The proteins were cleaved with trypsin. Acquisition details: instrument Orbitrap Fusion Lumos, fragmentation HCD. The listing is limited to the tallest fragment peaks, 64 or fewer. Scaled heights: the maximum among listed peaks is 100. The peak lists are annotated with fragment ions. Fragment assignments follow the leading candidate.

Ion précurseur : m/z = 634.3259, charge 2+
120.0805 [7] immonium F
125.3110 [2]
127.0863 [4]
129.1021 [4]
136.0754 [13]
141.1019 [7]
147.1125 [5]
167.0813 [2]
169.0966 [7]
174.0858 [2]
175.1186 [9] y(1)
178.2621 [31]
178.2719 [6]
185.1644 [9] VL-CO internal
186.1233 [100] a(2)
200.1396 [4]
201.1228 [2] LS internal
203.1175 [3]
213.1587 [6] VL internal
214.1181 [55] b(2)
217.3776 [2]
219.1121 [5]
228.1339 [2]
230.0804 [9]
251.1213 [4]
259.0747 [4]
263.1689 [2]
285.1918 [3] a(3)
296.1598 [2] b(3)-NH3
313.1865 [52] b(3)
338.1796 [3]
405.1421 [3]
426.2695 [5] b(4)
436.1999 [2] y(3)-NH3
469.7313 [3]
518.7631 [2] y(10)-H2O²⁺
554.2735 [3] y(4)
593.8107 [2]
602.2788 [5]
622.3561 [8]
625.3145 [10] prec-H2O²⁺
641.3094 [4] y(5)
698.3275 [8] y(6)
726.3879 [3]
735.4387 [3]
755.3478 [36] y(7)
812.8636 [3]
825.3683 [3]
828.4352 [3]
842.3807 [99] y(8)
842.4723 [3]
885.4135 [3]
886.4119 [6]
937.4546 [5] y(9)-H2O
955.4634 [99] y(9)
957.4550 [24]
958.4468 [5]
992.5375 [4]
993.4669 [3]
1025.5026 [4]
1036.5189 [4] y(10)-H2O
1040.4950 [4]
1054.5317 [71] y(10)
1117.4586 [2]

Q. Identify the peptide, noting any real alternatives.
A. NVVLSGGSTMFR
Confidence: 0.99

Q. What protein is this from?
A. Actin related protein 3B (A0A2I3M7K2, Papio anubis), residues 318 to 329.